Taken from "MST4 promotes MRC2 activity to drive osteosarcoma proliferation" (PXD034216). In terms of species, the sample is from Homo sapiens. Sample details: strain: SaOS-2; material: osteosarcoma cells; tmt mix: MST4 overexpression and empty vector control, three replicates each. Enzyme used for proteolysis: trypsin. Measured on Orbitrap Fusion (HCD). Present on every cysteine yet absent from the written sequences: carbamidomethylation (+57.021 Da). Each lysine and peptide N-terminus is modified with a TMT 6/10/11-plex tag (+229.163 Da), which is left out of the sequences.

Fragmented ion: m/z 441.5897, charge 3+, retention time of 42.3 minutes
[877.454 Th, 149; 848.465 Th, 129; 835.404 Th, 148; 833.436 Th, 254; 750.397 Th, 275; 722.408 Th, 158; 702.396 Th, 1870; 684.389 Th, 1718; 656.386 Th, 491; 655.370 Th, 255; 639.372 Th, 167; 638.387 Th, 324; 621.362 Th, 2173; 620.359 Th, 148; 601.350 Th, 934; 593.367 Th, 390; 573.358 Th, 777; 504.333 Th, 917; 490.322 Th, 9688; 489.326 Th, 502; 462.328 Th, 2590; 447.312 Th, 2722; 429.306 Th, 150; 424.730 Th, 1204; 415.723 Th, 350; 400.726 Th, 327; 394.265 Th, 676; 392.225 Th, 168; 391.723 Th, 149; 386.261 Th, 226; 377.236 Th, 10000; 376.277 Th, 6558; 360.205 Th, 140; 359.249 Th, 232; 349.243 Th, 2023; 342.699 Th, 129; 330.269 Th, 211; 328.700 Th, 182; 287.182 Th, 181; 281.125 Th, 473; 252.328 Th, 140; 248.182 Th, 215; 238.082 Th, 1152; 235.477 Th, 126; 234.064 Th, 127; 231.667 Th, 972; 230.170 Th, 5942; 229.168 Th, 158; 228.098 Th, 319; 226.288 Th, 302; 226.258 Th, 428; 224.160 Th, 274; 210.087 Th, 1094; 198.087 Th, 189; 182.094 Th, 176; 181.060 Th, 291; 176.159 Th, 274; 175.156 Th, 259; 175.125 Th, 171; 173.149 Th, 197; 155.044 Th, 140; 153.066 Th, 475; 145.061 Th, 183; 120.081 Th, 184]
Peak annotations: 376.277 -> y1, 447.312 -> y2, 224.160 -> y2(2+), 504.333 -> y3, 573.358 -> y4, 287.182 -> y4(2+), 702.396 -> y5, 833.436 -> y6, 377.236 -> b1, 490.322 -> b2, 621.362 -> b3, 750.397 -> b4, 359.249 -> y1-NH3, 684.389 -> y5-H2O, 342.699 -> y5-H2O(2+), 349.243 -> a1, 462.328 -> a2, 593.367 -> a3, 722.408 -> a4, 198.087 -> internal S(-18.01)GA, 120.081 -> immonium F, 230.170 -> whole tag
Call: FIMES(-18.01)GAK
Assignment confidence: fairly high
PTMs: dehydration on S5 | Elemental formula: C55[13C]8H101N11[15N]2O15S | Calculated monoisotopic mass: 1321.7470 Da | Precursor mass error: +0.2 ppm | Intensity explained: 77% | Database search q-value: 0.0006 | Protein match: Small ribosomal subunit protein uS3 (RPS3, P23396) | Residues: 125-132 | Protein's organism: Homo sapiens | Precursor neutral mass: 1321.747 Da